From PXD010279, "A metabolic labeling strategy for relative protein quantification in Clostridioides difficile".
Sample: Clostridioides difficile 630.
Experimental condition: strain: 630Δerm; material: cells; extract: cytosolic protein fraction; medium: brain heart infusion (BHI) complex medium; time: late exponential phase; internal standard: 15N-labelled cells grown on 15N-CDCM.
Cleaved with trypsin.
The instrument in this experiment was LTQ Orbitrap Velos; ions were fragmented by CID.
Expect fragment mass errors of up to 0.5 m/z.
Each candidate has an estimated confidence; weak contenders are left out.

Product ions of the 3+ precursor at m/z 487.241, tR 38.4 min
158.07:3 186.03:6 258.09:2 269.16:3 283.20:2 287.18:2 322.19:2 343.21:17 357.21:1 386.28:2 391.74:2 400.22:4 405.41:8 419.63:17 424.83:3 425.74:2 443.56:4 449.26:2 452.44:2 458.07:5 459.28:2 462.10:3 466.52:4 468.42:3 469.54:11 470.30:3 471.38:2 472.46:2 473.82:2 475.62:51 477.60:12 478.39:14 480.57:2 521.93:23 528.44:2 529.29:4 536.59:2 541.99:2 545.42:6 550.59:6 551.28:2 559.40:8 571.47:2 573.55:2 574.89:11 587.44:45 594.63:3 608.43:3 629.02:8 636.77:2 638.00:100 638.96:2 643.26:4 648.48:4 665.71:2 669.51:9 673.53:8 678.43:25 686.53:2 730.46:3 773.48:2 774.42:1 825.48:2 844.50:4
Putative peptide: NATMGVDKNWPAR
Assignment confidence: almost certain, 99%
Intensity explained: 43%
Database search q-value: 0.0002
Source protein: Peptidase, M24 family (CD630_26130, Q182U6)
Protein's organism: Clostridioides difficile
Precursor neutral mass: 1458.701 Da
Matched peaks:
158.07 3 n/a
186.03 6 b2
258.09 2 n/a
269.16 3 b3-H2O
283.20 2 n/a
287.18 2 n/a
322.19 2 n/a
343.21 17 y3
357.21 1 n/a
386.28 2 n/a
391.74 2 n/a
400.22 4 n/a
405.41 8 n/a
419.63 17 n/a
424.83 3 n/a
425.74 2 n/a
443.56 4 n/a
449.26 2 n/a
452.44 2 n/a
458.07 5 n/a
459.28 2 n/a
462.10 3 n/a
466.52 4 n/a
468.42 3 n/a
469.54 11 n/a
470.30 3 n/a
471.38 2 n/a
472.46 2 n/a
473.82 2 n/a
475.62 51 n/a
477.60 12 n/a
478.39 14 n/a
480.57 2 n/a
521.93 23 y9 2+
528.44 2 n/a
529.29 4 y4
536.59 2 n/a
541.99 2 n/a
545.42 6 n/a
550.59 6 n/a
551.28 2 n/a
559.40 8 b10 2+
571.47 2 n/a
573.55 2 n/a
574.89 11 n/a
587.44 45 y10 2+
594.63 3 n/a
608.43 3 n/a
629.02 8 n/a
636.77 2 n/a
638.00 100 y11 2+
638.96 2 n/a
643.26 4 n/a
648.48 4 n/a
665.71 2 n/a
669.51 9 n/a
673.53 8 y12 2+
678.43 25 n/a
686.53 2 n/a
730.46 3 n/a
773.48 2 n/a
774.42 1 n/a
825.48 2 n/a
844.50 4 n/a